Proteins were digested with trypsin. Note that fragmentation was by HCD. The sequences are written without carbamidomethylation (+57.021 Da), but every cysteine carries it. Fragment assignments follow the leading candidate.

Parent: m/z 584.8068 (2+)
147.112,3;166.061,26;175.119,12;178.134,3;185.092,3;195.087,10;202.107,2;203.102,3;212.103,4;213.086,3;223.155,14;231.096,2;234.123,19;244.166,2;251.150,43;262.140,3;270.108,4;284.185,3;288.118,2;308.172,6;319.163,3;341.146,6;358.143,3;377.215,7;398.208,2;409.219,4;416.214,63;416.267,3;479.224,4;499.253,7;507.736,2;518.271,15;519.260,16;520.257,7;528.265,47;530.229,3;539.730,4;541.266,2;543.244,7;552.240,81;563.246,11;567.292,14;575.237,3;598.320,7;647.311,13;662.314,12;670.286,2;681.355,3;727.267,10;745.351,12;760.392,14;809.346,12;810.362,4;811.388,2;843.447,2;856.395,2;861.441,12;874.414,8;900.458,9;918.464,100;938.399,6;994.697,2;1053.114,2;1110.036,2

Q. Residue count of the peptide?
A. Residue count: 11.

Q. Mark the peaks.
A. 175.119 is y1; 518.271 is y5; 647.311 is y6; 760.392 is y7; 861.441 is y8; 918.464 is y9; 528.265 is y10^2+; 251.150 is b2; 308.172 is b3; 409.219 is b4; 900.458 is y9-H2O; 519.260 is y10-H2O^2+; 223.155 is a2; 195.087 is internal-HG; 270.108 is internal-EGT-H2O; 288.118 is internal-EGT

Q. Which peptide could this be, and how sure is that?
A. IHGTIEGTANR
Estimated confidence: firm, 99%
Probably co-isolated: AGTEM(+15.99)VM(+15.99)PGDK/2 at m/z 584.26, with 147.112 is y1; 262.140 is y2; 319.163 is y3; 416.214 is y4; 563.246 is y5; 662.314 is y6; 938.399 is y8